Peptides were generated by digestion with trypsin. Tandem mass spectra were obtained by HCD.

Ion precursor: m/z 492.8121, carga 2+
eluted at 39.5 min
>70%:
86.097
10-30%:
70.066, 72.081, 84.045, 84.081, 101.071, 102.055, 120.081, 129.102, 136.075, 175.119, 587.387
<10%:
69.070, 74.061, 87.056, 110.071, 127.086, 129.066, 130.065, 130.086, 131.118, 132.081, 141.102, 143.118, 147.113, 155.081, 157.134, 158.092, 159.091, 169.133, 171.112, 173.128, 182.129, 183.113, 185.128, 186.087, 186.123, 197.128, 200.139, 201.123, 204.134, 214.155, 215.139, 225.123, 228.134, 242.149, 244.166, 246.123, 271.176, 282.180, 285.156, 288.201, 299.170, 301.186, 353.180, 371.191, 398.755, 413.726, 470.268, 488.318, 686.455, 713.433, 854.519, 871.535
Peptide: IGQVVSLLR
ID confidence: very strong
Monoisotopic mass: 983.6128 Da | Precursor error: -3.2 ppm | Matched intensity: 53% | Bonds covered: 7 of 8 | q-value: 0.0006 | Measured neutral mass: 983.610 Da
Ion assignments:
175.119: y1
288.201: y2
488.318: y4
587.387: y5
686.455: y6
871.535: y8
171.112: b2
299.170: b3
158.092: y1-17
398.755: y7-18^2
143.118: a2
271.176: a3
173.128: SL-28 internal
183.113: SL-18 internal
186.087: GQ internal
200.139: QV-28 internal
201.123: SL internal
228.134: QV internal
285.156: GQV internal
72.081: immonium V
84.045: immonium Q-17
86.097: immonium L/I
101.071: immonium Q